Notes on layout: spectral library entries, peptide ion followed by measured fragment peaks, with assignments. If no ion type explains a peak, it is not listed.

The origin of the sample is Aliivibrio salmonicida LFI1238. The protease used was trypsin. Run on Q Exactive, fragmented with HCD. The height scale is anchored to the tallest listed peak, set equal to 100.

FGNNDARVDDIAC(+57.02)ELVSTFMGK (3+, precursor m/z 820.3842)
177.1024 / 11 = a2
185.1651 / 27 = internal LV-CO
204.1343 / 44 = y2
205.0973 / 23 = b2
213.1601 / 12 = internal LV
232.0748 / 21 = internal AC(+57.02)
262.0854 / 13 = internal C(+57.02)E-CO
290.0807 / 37 = internal C(+57.02)E
318.1451 / 21 = y3-NH3
335.1745 / 46 = y3
336.1556 / 11 = internal STF
361.1174 / 14 = internal AC(+57.02)E
403.1646 / 26 = internal C(+57.02)EL
482.2432 / 33 = y4
544.2297 / 10 = b10-NH3²⁺
552.7402 / 54 = b10²⁺
583.2910 / 28 = y5
670.3221 / 100 = y6
769.3909 / 75 = y7
882.4753 / 48 = y8
989.4458 / 12 = b9
1011.5179 / 36 = y9
1087.4446 / 19 = b10-NH3
1104.4716 / 90 = b10
1171.5475 / 43 = y10
1217.5548 / 31 = b11
1242.5948 / 14 = y11
1260.5898 / 13 = a12
1288.5940 / 46 = b12
Reliability: 0.99